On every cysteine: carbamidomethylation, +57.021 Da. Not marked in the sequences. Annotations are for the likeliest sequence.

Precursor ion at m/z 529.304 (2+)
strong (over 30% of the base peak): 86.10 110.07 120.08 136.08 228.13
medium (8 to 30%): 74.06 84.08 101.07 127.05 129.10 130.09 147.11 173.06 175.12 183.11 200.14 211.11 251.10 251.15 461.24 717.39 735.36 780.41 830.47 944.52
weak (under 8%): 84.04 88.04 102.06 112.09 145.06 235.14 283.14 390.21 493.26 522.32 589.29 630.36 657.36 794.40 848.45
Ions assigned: y1 +K (147.11), y5 (630.36), y6 +S (717.39), y7 +L (830.47), y8 +N (944.52), b2 +LN (228.13), y1-H2O (129.10), y1-NH3 (130.09), b2-NH3 (211.11), a2 (200.14), imm. T (74.06), imm. E-H2O (84.04), imm. K-NH3 (84.08), imm. L/I (86.10), imm. E (102.06), imm. R-NH3 (112.09)
Assignment: LNLSTRPEK (prob. 99%)
Elemental formula: C45H80N14O15
Theoretical neutral mass: 1056.5928 Da
Bonds covered: 5 of 8
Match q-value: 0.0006
Observed mass: 1056.593 Da
Order taken from the database: T5-E8

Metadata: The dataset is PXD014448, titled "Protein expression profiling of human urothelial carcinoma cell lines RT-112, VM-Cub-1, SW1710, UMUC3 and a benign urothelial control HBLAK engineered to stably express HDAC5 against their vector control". The sample under study is from Homo sapiens. Sample conditions: strain: VM-CUB-1; material: cultured cells; genotype: HDAC5 overexpression (lentiviral); health: urothelial carcinoma; medium: DMEM GlutaMAX with 10% fetal calf serum. Digest: trypsin. MS/MS on Q Exactive, fragmentation by HCD.